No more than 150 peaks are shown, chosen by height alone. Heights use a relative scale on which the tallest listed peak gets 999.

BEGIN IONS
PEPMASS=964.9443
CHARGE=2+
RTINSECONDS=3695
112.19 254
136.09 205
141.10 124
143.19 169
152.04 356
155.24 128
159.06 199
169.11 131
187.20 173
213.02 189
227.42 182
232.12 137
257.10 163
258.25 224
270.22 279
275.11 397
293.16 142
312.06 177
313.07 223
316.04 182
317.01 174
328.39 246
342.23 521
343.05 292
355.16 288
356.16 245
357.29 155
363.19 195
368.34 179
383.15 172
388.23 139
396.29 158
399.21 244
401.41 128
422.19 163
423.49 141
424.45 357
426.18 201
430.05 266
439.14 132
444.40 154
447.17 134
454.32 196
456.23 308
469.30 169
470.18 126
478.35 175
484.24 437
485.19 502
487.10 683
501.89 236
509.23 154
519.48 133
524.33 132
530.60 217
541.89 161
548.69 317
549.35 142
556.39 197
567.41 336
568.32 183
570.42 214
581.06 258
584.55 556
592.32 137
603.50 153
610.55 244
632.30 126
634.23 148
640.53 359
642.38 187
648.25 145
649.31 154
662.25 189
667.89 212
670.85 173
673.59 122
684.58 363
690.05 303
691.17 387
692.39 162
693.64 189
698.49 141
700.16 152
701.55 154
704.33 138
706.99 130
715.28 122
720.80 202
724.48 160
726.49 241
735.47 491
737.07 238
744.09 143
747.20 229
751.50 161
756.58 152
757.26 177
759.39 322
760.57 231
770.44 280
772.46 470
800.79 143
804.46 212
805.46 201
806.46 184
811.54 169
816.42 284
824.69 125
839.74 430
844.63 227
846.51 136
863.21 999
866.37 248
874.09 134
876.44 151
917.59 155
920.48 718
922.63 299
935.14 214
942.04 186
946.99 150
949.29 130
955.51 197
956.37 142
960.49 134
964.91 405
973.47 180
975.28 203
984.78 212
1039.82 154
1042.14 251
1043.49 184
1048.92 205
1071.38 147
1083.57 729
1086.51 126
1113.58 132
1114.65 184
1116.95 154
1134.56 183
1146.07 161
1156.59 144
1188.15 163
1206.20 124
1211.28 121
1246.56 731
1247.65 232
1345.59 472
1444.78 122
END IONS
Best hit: AANIDVVYYGGDAQEMGR
Certainty: 99%
Modified residues: none | Formula: C82H125N23O29S | Precursor error: +0.3 ppm | Matched intensity: 22% | From protein: Branched-chain amino acid ABC transporter substrate-binding protein (BK022_13670, A0A1S1P8I7) | Organism: Methylorubrum extorquens
Matched peaks: 232.12 y2, 363.19 y3, 691.17 y6, 863.21 y8, 920.48 y9, 1083.57 y10, 1246.56 y11, 1345.59 y12, 1444.78 y13, 143.19 b2, 257.10 b3, 485.19 b5, 584.55 b6, 846.51 b8, 567.41 b6-NH3, 342.23 a4, 556.39 a6, 136.09 Imm-Y, 1247.65 y11 isotope

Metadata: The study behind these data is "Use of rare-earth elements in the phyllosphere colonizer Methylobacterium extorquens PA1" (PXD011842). Source species: Methylorubrum extorquens PA1. Experimental condition: strain: PA1; material: bacterial cells. Protein digestion was performed with trypsin. Instrument = Orbitrap Fusion; fragmentation = HCD. The fragment scans are low resolution (about ±0.5 m/z).